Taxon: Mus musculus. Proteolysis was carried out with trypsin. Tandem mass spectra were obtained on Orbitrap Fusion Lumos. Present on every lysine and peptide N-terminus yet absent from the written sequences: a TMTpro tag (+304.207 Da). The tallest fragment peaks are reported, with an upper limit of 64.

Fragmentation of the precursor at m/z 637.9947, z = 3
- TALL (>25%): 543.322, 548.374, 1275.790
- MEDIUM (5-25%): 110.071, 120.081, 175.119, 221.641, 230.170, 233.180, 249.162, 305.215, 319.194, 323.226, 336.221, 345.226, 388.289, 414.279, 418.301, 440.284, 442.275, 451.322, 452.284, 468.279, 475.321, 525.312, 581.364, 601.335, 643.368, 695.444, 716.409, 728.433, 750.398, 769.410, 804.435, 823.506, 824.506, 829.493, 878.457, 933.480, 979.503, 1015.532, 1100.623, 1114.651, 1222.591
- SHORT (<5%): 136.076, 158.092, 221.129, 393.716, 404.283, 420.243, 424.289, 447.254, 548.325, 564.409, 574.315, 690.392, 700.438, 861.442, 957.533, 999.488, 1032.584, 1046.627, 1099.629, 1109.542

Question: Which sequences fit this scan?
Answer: HTFNETQIEWFR, 0.99

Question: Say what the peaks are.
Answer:
543.322: b2+
305.215: tag ion
442.275: b1+
120.081: F immonium
525.312: b2-H2O+
175.119: y1+
110.071: H immonium
414.279: a1+
804.435: b4+
750.398: y5+
221.641: b1++
933.480: b5+
979.503: y7+
1222.591: y9+
878.457: y6+
690.392: b3+
393.716: b4-H2O++
158.092: y1-NH3+

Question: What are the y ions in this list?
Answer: y1, y5, y6, y7 and y9.

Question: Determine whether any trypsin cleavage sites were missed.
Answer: The peptide contains none.